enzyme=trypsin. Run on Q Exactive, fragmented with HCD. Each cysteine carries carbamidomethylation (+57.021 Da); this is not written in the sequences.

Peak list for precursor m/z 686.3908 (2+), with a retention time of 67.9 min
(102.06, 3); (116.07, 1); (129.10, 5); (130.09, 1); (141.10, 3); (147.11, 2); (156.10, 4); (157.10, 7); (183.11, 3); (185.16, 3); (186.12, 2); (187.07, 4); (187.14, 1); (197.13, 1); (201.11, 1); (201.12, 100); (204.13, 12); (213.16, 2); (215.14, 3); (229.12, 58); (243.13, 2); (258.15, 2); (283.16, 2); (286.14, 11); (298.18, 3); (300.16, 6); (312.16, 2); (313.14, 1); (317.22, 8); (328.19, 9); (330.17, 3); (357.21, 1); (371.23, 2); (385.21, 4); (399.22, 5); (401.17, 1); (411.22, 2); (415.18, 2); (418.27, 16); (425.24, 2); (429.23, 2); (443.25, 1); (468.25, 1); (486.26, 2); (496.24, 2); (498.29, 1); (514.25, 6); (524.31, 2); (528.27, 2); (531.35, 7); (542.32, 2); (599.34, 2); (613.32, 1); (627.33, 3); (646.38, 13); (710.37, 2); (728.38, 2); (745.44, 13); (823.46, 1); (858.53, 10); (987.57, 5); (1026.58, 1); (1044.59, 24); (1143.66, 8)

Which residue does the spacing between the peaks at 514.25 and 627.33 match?
With a residue mass of 113.08, leucine or isoleucine (L/I) matches the gap of 113.08.

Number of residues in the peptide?
It contains 13 residues.

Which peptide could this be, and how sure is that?
DIVGELVDITLGK
Estimated confidence: high
Other candidates: none close

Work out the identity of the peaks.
[(201.12, "a(2)"), (229.12, "b(2)"), (1044.59, "y(10)"), (418.27, "y(4)"), (646.38, "y(6)"), (745.44, "y(7)"), (204.13, "y(2)"), (286.14, "int VGE"), (858.53, "y(8)"), (328.19, "b(3)"), (317.22, "y(3)"), (1143.66, "y(11)"), (531.35, "y(5)"), (157.10, "int VG"), (300.16, "int GEL"), (514.25, "b(5)"), (399.22, "int IVGE"), (987.57, "y(9)"), (129.10, "y(1)-H2O"), (187.07, "int GE"), (385.21, "b(4)"), (627.33, "b(6)"), (102.06, "E immonium"), (185.16, "int IV-CO"), (330.17, "int DIT"), (215.14, "int IT"), (312.16, "int DIT-H2O"), (429.23, "int VDIT"), (486.26, "a(5)"), (186.12, "y(2)-H2O"), (213.16, "int IV"), (243.13, "int EL"), (147.11, "y(1)"), (599.34, "a(6)"), (496.24, "b(5)-H2O"), (197.13, "int IT-H2O"), (130.09, "y(1)-NH3"), (1026.58, "y(10)-H2O"), (187.14, "int IT-CO"), (357.21, "a(4)"), (443.25, "int DITL")]

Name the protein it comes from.
Regulatory protein DeoR (Cthe_0938, A3DDZ3, Acetivibrio thermocellus), residues 75 to 87.